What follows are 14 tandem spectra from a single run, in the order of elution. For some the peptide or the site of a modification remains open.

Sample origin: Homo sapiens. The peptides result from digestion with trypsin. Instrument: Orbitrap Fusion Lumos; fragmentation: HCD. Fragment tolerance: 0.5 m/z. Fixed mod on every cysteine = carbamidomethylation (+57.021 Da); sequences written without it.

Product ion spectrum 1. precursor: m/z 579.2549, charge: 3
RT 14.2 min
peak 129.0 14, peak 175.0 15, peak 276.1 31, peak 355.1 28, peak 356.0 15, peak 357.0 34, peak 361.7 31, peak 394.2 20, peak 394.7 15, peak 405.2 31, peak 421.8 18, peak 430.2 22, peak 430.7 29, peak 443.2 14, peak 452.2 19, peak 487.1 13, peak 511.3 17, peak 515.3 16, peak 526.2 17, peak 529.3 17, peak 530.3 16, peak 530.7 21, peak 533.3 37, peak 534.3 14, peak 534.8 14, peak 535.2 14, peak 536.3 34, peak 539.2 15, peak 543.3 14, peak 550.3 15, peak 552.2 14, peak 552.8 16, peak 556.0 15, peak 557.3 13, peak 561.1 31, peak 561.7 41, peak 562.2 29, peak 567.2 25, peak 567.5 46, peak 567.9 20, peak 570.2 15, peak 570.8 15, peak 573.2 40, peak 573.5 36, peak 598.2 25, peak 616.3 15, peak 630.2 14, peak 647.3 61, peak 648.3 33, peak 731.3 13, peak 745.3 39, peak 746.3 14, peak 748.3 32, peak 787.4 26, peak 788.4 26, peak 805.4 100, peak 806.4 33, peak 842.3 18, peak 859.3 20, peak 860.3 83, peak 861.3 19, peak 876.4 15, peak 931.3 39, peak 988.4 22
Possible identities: {"EGRGESEN[+0.9840]AGTNQETR": "95%"}
Mods: deamidation on N8
Calculated monoisotopic mass: 1734.7405 Da
Precursor mass error: +1.4 ppm
Taxon: Homo sapiens
What each peak is: 175.0 = y1 | 276.1 = y2 | 405.2 = y3 | 421.8 = b8-H2O^2 | 430.7 = b8^2 | 515.3 = y4-H2O | 529.3 = b5 | 533.3 = y4 | 534.3 = y4+i | 536.3 = y15^3 or b11-H2O^2 | 561.1 = y10^2 | 573.2 = precursor-H2O^3 | 598.2 = b6-H2O | 616.3 = b6 | 630.2 = y5-NH3 | 647.3 = y5 | 648.3 = y5+i | 745.3 = b7 | 746.3 = b7+i | 748.3 = y6 | 787.4 = y7-H2O | 788.4 = y7-NH3 | 805.4 = y7 | 806.4 = y7+i | 842.3 = b8-H2O | 859.3 = y8-NH3 | 860.3 = b8 | 861.3 = b8+i | 876.4 = y8 | 931.3 = b9 | 988.4 = b10

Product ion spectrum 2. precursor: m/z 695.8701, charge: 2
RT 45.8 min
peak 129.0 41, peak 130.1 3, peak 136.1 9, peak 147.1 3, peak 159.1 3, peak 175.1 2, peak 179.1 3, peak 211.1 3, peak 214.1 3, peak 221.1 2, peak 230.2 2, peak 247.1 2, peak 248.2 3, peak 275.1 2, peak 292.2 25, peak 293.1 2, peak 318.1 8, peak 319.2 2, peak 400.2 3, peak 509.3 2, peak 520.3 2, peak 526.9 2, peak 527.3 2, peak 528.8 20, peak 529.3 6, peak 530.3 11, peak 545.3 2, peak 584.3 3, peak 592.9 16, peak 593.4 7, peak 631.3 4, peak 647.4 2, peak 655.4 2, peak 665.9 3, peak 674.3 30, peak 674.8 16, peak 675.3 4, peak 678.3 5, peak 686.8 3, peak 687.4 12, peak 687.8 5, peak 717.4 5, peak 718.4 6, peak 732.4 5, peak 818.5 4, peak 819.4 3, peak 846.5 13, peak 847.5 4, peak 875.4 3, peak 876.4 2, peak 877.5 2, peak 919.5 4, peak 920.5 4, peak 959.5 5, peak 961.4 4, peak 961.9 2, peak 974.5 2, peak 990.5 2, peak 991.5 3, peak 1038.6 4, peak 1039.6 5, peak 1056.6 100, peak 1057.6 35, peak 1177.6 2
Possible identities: {"[+43.0058]-YKPLNTTPNATK": "85%"}
Mods: carbamylation on the N-terminus
Calculated monoisotopic mass: 1389.7252 Da
Precursor mass error: +0.3 ppm
Taxon: Homo sapiens
What each peak is: 129.0 = y1-H2O | 136.1 = imm Y | 147.1 = y1 | 179.1 = a1 | 230.2 = y2-H2O | 248.2 = y2 | 318.1 = b2-NH3 | 319.2 = y3 | 527.3 = b4-H2O | 528.8 = y10^2 | 530.3 = y5 | 545.3 = b4 | 592.9 = y11^2 | 846.5 = y8 | 847.5 = y8+i | 959.5 = y9 | 1038.6 = y10-H2O | 1039.6 = y10-NH3 | 1056.6 = y10 | 1057.6 = y10+i

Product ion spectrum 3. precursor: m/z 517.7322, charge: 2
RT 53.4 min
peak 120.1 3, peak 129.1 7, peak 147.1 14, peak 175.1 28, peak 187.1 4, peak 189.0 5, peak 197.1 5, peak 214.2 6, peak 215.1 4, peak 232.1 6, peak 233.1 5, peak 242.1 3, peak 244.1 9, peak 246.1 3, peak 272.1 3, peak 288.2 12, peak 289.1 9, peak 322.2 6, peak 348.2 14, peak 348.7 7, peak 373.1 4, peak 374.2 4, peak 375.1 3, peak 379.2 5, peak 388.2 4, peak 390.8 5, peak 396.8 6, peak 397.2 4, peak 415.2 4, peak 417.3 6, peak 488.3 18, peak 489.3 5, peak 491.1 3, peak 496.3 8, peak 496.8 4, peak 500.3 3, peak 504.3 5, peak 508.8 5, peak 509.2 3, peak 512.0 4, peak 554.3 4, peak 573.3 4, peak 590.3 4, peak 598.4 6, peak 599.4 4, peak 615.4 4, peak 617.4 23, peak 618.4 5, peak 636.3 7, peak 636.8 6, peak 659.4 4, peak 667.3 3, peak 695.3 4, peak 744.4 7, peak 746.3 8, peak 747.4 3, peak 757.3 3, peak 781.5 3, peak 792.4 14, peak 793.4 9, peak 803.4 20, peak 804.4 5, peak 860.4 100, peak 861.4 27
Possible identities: {"[+43.0058]-MGGEEAEIR": "80%"}
What each peak is: 147.1 = a1 | 175.1 = b1 or y1 | 214.2 = b2-H2O | 232.1 = b2 | 288.2 = y2 | 289.1 = b3 | 417.3 = y3 | 488.3 = y4 | 489.3 = y4+i | 590.3 = a6 | 617.4 = y5 | 746.3 = y6 | 803.4 = y7 | 804.4 = y7+i | 860.4 = y8 | 861.4 = y8+i

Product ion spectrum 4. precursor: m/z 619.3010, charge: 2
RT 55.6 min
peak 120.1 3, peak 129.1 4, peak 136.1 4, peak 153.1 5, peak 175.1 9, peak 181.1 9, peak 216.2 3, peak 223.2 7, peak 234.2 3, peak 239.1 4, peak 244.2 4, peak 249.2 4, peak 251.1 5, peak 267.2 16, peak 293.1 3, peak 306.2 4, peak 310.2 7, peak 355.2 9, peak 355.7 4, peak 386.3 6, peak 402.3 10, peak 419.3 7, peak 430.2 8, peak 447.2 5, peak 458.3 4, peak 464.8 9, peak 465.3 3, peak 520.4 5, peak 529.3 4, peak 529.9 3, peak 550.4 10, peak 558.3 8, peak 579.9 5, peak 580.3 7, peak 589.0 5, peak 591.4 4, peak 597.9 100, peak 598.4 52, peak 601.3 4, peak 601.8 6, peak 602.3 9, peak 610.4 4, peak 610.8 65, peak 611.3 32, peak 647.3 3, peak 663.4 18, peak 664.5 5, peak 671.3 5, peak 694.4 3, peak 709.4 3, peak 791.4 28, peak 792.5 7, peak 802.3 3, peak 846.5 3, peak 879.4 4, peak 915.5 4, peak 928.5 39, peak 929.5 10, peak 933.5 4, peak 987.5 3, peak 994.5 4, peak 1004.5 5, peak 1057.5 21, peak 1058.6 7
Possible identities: {"[+43.0058]-HEHQLMLMR": "80%"}
What each peak is: 153.1 = a1 | 175.1 = y1 | 181.1 = b1 | 306.2 = y2 | 310.2 = b2 | 402.3 = y3-NH3 | 447.2 = b3 | 464.8 = y7^2 | 529.3 = y8^2 | 550.4 = y4 | 558.3 = b4-NH3 | 610.4 = precursor-H2O^2 | 663.4 = y5 | 664.5 = y5+i | 671.3 = b5-NH3 | 791.4 = y6 | 792.5 = y6+i | 802.3 = b6-NH3 | 915.5 = b7-NH3 | 928.5 = y7 | 929.5 = y7+i | 1057.5 = y8 | 1058.6 = y8+i

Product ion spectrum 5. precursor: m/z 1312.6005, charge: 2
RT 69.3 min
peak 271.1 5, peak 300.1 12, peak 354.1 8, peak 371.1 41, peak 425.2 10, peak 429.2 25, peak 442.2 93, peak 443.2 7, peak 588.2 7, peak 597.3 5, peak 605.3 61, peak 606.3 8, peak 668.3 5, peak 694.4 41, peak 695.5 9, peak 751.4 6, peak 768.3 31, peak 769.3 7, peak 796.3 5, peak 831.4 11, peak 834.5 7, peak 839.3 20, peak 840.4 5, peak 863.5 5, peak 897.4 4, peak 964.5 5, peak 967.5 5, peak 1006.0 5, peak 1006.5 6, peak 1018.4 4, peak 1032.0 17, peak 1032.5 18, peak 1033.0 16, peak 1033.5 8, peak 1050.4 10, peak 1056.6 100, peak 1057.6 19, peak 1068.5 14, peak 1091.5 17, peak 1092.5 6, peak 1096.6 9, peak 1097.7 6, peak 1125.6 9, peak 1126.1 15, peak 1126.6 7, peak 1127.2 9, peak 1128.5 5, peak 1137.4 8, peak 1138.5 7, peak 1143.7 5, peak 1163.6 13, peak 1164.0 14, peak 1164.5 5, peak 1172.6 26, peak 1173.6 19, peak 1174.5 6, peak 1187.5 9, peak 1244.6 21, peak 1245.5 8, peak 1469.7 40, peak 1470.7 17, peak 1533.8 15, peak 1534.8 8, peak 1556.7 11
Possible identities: {"[+43.0058]-QQAAYYAQTSPQGMPQHPPAPQGQ": "90%"}
Mods: carbamylation on the N-terminus
Calculated monoisotopic mass: 2623.1874 Da
Precursor mass error: -0.4 ppm
Taxon: Homo sapiens
What each peak is: 300.1 = b2 | 354.1 = b3-NH3 | 371.1 = b3 | 425.2 = b4-NH3 | 429.2 = y4 | 442.2 = b4 | 443.2 = b4+i | 588.2 = b5-NH3 | 597.3 = y6 | 605.3 = b5 | 606.3 = b5+i | 694.4 = y7 | 695.5 = y7+i | 751.4 = b6-NH3 | 768.3 = b6 | 769.3 = b6+i | 831.4 = y8 | 839.3 = b7 | 840.4 = b7+i | 967.5 = b8 | 1050.4 = b9-H2O | 1056.6 = y10 | 1057.6 = y10+i | 1068.5 = b9 | 1137.4 = b10-H2O | 1187.5 = y11 | 1244.6 = y12 | 1245.5 = y12+i | 1469.7 = y14 | 1470.7 = y14+i | 1556.7 = y15

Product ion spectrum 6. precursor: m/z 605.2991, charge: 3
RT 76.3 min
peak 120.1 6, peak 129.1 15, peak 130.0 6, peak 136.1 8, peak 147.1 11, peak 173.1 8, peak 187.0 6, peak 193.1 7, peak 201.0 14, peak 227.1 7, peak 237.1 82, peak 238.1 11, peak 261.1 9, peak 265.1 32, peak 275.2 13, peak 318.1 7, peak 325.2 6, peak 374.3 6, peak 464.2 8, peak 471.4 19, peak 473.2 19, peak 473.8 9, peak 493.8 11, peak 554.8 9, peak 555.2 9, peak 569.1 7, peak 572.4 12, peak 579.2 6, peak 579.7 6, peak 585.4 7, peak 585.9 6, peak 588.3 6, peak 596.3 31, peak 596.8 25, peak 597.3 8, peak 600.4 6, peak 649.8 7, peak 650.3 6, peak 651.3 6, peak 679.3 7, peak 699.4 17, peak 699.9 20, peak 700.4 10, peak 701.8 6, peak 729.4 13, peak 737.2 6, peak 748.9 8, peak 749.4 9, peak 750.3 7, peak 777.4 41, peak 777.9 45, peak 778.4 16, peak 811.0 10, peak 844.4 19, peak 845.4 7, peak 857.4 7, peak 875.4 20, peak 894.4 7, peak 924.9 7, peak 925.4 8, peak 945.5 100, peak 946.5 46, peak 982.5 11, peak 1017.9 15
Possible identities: {"[+43.0058]-GCGVVEFKDEEFVKK": "35%"}
What each peak is: 120.1 = imm F | 129.1 = y1-H2O | 147.1 = y1 | 261.1 = b2 | 275.2 = y2 | 318.1 = b3 | 374.3 = y3 | 585.4 = y9^2 | 649.8 = y10^2 | 650.3 = y5 | 699.9 = y11^2 | 748.9 = y12^2 | 777.4 = y13^2 | 857.4 = y14^2 | 894.4 = y7

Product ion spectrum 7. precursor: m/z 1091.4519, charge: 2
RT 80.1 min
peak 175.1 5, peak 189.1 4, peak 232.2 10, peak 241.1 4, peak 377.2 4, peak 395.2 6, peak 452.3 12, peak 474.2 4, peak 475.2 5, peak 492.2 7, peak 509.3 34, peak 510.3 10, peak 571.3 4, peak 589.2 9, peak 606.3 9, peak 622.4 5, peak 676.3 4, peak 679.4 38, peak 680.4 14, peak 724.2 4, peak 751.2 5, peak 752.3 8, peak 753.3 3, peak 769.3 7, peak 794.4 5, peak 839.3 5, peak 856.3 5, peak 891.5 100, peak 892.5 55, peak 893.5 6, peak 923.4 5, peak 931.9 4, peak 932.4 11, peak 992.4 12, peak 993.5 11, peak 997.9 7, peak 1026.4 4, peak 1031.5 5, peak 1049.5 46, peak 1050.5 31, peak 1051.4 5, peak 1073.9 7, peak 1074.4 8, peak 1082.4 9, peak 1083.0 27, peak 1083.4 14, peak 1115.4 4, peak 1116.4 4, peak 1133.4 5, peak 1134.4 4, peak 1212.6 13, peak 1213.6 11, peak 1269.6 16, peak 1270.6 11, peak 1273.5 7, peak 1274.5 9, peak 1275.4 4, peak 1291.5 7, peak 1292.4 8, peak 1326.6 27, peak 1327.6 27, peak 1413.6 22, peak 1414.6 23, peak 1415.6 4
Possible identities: {"MGMGN[+0.9840]NYSGGYGTPDGLGGYGR": "80%", "MGMGNN[+0.9840]YSGGYGTPDGLGGYGR": "15%"}
The site of the modification is ambiguous.
Taxon: Homo sapiens
What each peak is under the best match: 175.1 = y1 | 189.1 = b2 | 232.2 = y2 | 395.2 = y3 | 452.3 = y4 | 474.2 = b5-H2O | 475.2 = b5-NH3 | 509.3 = y5 | 510.3 = y5+i | 589.2 = b6-NH3 | 606.3 = b6 | 622.4 = y6 | 679.4 = y7 | 680.4 = y7+i | 751.2 = b7-H2O | 752.3 = b7-NH3 | 753.3 = b7-NH3+i | 769.3 = b7 | 794.4 = y8 | 839.3 = b8-NH3 | 856.3 = b8 | 891.5 = y9 | 892.5 = y9+i | 931.9 = y19^2 | 992.4 = y10 | 1031.5 = y11-H2O | 1049.5 = y11 | 1050.5 = y11+i | 1082.4 = precursor-H2O^2 | 1115.4 = b11-H2O | 1116.4 = b11-NH3 | 1133.4 = b11 | 1134.4 = b11+i | 1212.6 = y12 | 1213.6 = y12+i | 1269.6 = y13 | 1270.6 = y13+i | 1273.5 = b13-H2O | 1274.5 = b13-NH3 | 1275.4 = b13-NH3+i | 1291.5 = b13 | 1326.6 = y14 | 1327.6 = y14+i | 1413.6 = y15 | 1414.6 = y15+i

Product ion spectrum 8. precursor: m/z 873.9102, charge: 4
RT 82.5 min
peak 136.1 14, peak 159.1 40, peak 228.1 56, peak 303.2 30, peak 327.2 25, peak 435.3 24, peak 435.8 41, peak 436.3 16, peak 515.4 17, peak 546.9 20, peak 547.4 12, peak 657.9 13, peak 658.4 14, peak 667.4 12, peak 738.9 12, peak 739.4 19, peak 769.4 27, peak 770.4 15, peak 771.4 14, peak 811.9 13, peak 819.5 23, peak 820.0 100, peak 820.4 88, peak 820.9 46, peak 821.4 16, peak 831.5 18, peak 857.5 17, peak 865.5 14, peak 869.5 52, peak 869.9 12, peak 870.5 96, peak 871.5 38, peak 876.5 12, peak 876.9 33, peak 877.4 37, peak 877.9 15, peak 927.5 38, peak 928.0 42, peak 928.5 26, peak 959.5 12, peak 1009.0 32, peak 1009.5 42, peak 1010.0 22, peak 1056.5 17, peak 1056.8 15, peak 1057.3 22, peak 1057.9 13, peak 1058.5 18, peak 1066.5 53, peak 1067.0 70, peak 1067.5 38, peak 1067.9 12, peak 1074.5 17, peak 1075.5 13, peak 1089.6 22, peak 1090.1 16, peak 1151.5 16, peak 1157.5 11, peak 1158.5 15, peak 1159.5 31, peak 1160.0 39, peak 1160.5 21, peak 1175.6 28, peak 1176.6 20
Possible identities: {"LNVFKNDQDTWDYTNPNLSGQGDPGSNPN[+0.9840]KR": "85%", "LNVFKNDQDTWDYTNPNLSGQGDPGSN[+0.9840]PNKR": "5%"}
The site of the modification is ambiguous.
Mods: deamidation on N29
Calculated monoisotopic mass: 3491.5978 Da
Precursor mass error: +4.0 ppm
Taxon: Homo sapiens
What each peak is under the best match: 136.1 = imm Y | 159.1 = imm W | 228.1 = b2 | 303.2 = y2 | 327.2 = b3 | 435.8 = y8^2 | 515.4 = y4 | 657.9 = y13^2 | 738.9 = b12^2 | 820.0 = y16^2 | 831.5 = b7 | 869.5 = precursor-H2O^4 | 870.5 = y8 | 871.5 = y8+i | 876.9 = y17^2 | 927.5 = y18^2 | 959.5 = b8 | 1009.0 = y19^2 | 1056.5 = y28^3 or b9-H2O | 1067.0 = y20^2 | 1074.5 = b9 | 1075.5 = b9+i | 1090.1 = b18^2 | 1157.5 = b10-H2O | 1158.5 = b10-NH3 | 1160.0 = y21^2 | 1175.6 = b10 | 1176.6 = b10+i

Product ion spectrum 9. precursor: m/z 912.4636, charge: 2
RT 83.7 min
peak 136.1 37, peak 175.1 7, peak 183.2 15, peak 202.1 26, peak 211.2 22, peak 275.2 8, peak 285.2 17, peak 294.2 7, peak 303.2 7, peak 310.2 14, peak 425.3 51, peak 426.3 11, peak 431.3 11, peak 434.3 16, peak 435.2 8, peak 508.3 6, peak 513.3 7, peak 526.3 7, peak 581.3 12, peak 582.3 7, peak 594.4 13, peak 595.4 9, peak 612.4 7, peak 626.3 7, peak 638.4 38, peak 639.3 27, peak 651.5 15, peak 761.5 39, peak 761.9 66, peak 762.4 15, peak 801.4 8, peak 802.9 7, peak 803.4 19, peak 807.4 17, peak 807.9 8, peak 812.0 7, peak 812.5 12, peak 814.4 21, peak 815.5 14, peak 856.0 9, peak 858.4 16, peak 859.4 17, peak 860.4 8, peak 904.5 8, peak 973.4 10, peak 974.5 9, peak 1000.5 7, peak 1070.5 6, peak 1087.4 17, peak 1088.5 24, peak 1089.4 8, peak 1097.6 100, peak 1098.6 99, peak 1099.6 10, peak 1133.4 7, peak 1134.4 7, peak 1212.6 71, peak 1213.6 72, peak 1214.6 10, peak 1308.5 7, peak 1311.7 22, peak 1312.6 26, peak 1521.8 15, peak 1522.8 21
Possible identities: {"NSTPLVDPSVYGYGVQK": "99%"}
Mods: none
Calculated monoisotopic mass: 1822.9101 Da
Precursor mass error: +1.4 ppm
Taxon: Homo sapiens
What each peak is: 136.1 = imm Y | 202.1 = b2 | 285.2 = b3-H2O | 303.2 = b3 | 431.3 = y4 | 513.3 = b5 | 594.4 = y5 or b6-H2O | 612.4 = b6 | 651.5 = y6 | 761.5 = y14^2 | 802.9 = y15-H2O^2 | 807.4 = b8-NH3 | 812.0 = y15^2 | 814.4 = y7 | 815.5 = y7+i | 1000.5 = y9 | 1097.6 = y10 | 1212.6 = y11 | 1213.6 = b12-NH3 | 1214.6 = b12-NH3+i | 1311.7 = y12 | 1521.8 = y14

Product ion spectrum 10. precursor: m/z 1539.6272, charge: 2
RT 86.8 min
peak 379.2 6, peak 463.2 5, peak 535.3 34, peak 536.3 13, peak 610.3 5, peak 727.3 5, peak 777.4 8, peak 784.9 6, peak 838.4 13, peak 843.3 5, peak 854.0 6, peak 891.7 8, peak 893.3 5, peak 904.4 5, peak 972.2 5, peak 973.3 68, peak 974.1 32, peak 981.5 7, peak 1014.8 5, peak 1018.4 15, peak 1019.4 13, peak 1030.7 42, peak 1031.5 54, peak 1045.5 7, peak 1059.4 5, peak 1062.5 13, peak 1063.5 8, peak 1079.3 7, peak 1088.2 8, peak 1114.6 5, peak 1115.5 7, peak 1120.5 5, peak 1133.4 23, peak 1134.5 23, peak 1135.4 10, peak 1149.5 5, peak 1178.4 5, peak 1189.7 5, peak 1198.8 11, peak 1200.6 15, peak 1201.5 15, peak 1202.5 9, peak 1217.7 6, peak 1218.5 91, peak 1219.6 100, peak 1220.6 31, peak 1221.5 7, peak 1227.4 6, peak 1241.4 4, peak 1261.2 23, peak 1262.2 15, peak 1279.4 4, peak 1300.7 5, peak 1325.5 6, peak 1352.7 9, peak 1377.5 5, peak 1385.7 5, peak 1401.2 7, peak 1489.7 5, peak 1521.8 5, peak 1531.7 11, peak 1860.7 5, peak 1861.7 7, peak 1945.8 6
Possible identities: {"GAYGGGYGGYDDYNGYNDGYGFGSDRFGR isolated at M+1": "75%", "GAYGGGYGGYDDYN[+0.9840]GYNDGYGFGSDRFGR": "10%"}
The 1 Da shift has two readings: isotope or deamidation.
Taxon: Homo sapiens
What each peak is under the best match: 379.2 = y3 | 463.2 = b6 | 535.3 = y4 | 536.3 = y4+i | 777.4 = y7-NH3 | 891.7 = y16^2 | 973.3 = y17^2 | 981.5 = y9-NH3 | 1018.4 = b11 | 1019.4 = b11+i | 1030.7 = y18^2 | 1088.2 = y19^2 | 1115.5 = b12-H2O | 1133.4 = b12 | 1200.6 = y11-H2O | 1201.5 = y11-NH3 | 1202.5 = y11-NH3+i | 1217.7 = y22-H2O^2 | 1218.5 = y11

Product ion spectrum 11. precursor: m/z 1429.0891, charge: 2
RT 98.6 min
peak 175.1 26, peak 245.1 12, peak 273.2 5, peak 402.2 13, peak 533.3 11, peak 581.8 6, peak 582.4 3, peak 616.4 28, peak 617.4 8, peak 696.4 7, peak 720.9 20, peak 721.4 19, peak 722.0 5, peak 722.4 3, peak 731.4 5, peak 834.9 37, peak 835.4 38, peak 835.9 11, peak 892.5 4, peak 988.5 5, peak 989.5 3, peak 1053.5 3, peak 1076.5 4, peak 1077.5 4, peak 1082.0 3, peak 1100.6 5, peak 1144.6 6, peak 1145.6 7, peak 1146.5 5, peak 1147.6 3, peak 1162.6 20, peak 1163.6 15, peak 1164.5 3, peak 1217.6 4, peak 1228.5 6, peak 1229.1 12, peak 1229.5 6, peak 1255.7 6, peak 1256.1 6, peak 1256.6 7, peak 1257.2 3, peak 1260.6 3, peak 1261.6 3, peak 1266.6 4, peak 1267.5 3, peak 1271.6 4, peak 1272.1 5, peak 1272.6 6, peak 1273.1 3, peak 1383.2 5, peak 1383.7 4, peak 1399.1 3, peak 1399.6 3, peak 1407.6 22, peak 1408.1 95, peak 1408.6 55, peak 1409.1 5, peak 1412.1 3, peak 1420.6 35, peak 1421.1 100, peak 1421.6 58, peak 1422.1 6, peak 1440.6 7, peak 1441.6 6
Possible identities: {"[+43.0058]-SAAEMYGSSFDLDYDFQRDYYDR": "90%"}
Mods: carbamylation on the N-terminus
Calculated monoisotopic mass: 2856.1610 Da
Precursor mass error: +0.9 ppm
Taxon: Homo sapiens
What each peak is: 175.1 = y1 | 245.1 = a3 | 402.2 = b4 | 533.3 = b5 | 616.4 = y4 | 617.4 = y4+i | 696.4 = b6 | 731.4 = y5 | 834.9 = y12^2 | 892.5 = y13^2 | 1144.6 = y8-H2O | 1145.6 = y8-NH3 | 1146.5 = y8-NH3+i | 1162.6 = y8 | 1163.6 = y8+i | 1260.6 = y9-NH3 | 1399.6 = b13-H2O | 1440.6 = y10 | 1441.6 = y10+i

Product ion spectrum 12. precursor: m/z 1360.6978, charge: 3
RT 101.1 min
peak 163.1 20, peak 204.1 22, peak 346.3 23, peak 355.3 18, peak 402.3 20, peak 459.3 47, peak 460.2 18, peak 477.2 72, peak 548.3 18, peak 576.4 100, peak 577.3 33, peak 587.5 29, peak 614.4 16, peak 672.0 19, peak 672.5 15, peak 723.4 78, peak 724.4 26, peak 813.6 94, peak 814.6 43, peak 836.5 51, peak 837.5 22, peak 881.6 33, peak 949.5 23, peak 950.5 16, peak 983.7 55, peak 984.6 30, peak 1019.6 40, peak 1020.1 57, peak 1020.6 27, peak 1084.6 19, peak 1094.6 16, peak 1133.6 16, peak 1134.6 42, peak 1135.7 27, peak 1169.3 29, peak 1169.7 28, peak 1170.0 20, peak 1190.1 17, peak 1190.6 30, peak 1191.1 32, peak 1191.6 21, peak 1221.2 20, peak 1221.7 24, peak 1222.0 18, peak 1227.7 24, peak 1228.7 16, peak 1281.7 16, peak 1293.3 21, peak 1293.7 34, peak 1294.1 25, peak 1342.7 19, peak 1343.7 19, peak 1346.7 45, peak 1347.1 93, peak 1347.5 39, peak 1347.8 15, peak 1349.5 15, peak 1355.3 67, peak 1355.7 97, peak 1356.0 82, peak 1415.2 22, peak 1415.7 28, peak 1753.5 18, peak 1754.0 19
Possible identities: {"[+43.0058]-CSEGVFLLTTTPRPVIVEPLEQLDDEDGLPEKLAQK": "90%"}
Mods: carbamylation on the N-terminus
Calculated monoisotopic mass: 4079.0773 Da
Precursor mass error: -1.4 ppm
Taxon: Homo sapiens
What each peak is: 204.1 = b1 | 346.3 = y3 | 402.3 = b3-H2O | 459.3 = y4 | 460.2 = y4+i | 477.2 = b4 | 548.3 = a5 | 576.4 = b5 | 577.3 = b5+i | 587.5 = y5 | 614.4 = y11^2 | 672.0 = y12^2 | 723.4 = b6 | 724.4 = b6+i | 813.6 = y7 | 814.6 = y7+i | 836.5 = b7 | 837.5 = b7+i | 949.5 = b8 | 950.5 = b8+i | 983.7 = y9 | 984.6 = y9+i | 1019.6 = y18^2 | 1133.6 = b10-H2O or y20^2 | 1169.3 = y31^3 | 1190.1 = y21^2 | 1221.2 = y33^3 | 1227.7 = y11 | 1228.7 = y11+i | 1293.3 = y35^3 | 1342.7 = y12 | 1343.7 = y12+i | 1415.2 = y25^2

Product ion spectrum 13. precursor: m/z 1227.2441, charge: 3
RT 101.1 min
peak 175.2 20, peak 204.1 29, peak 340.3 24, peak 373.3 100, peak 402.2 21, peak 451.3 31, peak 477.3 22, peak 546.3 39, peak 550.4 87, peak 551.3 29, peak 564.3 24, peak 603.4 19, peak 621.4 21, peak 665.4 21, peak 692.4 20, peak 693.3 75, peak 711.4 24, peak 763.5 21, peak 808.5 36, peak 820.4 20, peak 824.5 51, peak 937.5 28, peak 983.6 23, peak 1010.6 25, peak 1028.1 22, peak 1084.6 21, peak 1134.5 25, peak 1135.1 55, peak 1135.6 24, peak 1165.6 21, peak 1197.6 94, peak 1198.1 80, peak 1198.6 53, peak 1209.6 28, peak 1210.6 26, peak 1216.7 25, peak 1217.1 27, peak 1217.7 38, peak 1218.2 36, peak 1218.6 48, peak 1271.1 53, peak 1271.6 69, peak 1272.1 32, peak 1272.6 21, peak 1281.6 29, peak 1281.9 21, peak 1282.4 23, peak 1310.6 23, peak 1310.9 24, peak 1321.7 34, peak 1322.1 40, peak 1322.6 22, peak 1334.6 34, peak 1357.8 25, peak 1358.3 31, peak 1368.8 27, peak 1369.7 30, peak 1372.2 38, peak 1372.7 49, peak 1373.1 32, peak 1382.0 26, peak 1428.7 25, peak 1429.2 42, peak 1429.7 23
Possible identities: {"[+43.0058]-CSEGSFLLTTFPRPVTVEPMDQLDDEEGLPEK": "40%"}
What each peak is: 204.1 = b1 | 373.3 = y3 | 402.2 = b3-H2O | 477.3 = b4 | 546.3 = b5-H2O | 564.3 = b5 | 692.4 = b12^2 | 693.3 = b6-H2O | 711.4 = b6 | 808.5 = y14^2 | 824.5 = b7 | 937.5 = b8 | 1010.6 = a9 | 1197.6 = y21^2 | 1271.6 = y22^2 | 1322.1 = y23^2 | 1372.2 = y24^2 | 1428.7 = y25^2

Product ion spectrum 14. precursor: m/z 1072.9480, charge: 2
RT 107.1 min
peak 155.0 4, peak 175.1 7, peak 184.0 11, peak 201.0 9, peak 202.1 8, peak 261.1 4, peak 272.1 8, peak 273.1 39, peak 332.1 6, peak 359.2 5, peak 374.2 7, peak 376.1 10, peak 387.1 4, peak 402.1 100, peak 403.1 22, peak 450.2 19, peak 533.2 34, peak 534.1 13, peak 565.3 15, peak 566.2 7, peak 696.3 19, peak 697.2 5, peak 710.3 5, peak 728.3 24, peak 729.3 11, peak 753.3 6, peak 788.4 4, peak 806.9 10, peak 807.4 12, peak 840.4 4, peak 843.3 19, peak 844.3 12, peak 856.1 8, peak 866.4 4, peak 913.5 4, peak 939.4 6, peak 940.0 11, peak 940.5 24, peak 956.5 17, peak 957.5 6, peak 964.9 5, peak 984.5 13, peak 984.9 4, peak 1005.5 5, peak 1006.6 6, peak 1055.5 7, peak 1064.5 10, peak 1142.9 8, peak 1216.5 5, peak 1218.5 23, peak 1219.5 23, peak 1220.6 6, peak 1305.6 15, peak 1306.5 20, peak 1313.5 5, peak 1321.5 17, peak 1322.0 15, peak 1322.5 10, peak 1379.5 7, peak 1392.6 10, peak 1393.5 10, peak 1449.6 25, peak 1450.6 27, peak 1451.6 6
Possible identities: {"[+43.0058]-SAAEMYGSSFDLDYDFQR": "90%"}
Mods: carbamylation on the N-terminus
Calculated monoisotopic mass: 2143.8793 Da
Precursor mass error: +1.0 ppm
Taxon: Homo sapiens
What each peak is: 175.1 = y1 | 184.0 = b2-H2O | 202.1 = b2 | 273.1 = b3 | 374.2 = a4 | 402.1 = b4 | 403.1 = b4+i | 450.2 = y3 | 533.2 = b5 | 534.1 = b5+i | 565.3 = y4 | 566.2 = y4+i | 696.3 = b6 | 697.2 = b6+i | 710.3 = y5-H2O | 728.3 = y5 | 729.3 = y5+i | 753.3 = b7 | 806.9 = y13^2 | 840.4 = b8 | 843.3 = y6 | 844.3 = y6+i | 939.4 = y7-NH3 | 956.5 = y7 | 957.5 = y7+i | 1218.5 = y9 | 1305.6 = y10 | 1392.6 = y11 | 1393.5 = y11+i | 1449.6 = y12 | 1450.6 = y12+i